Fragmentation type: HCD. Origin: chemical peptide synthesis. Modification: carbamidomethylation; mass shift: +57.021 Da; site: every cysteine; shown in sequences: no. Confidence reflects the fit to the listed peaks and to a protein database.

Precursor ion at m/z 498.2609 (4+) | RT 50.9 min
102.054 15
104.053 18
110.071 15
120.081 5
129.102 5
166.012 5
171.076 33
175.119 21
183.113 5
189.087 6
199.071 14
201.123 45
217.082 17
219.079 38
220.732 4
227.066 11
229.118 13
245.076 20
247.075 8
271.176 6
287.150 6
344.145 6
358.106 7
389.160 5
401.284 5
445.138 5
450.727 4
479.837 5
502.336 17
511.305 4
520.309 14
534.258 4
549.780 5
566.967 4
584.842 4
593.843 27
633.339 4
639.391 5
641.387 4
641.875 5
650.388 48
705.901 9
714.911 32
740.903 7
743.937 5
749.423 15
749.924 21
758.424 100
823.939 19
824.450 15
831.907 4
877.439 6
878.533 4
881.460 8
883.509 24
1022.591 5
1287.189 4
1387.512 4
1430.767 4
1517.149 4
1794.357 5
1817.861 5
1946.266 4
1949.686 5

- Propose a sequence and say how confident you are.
  VEDMSELFRPFHTLLR
Confidence in the match: 99%
Close rivals: none close

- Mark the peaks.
  - 175.119: y1
- 401.284: y3
- 502.336: y4
- 639.391: y5
- 883.509: y7
- 520.309: y8 2+
- 593.843: y9 2+
- 650.388: y10 2+
- 714.911: y11 2+
- 758.424: y12 2+
- 823.939: y13 2+
- 881.460: y14 2+
- 229.118: b2
- 344.145: b3
- 271.176: y2-NH3
- 1022.591: y8-NH3
- 511.305: y8-H2O 2+
- 584.842: y9-H2O 2+
- 641.387: y10-H2O 2+
- 641.875: y10-NH3 2+
- 705.901: y11-H2O 2+
- 749.423: y12-H2O 2+
- 749.924: y12-NH3 2+
- 201.123: a2
- 189.087: internal-SE-CO
- 199.071: internal-SE-H2O
- 217.082: internal-SE
- 219.079: internal-MS
- 227.066: internal-ED-H2O
- 245.076: internal-ED
- 247.075: internal-DM
- 102.054: imm(E)
- 104.053: imm(M)
- 110.071: imm(H)
- 120.081: imm(F)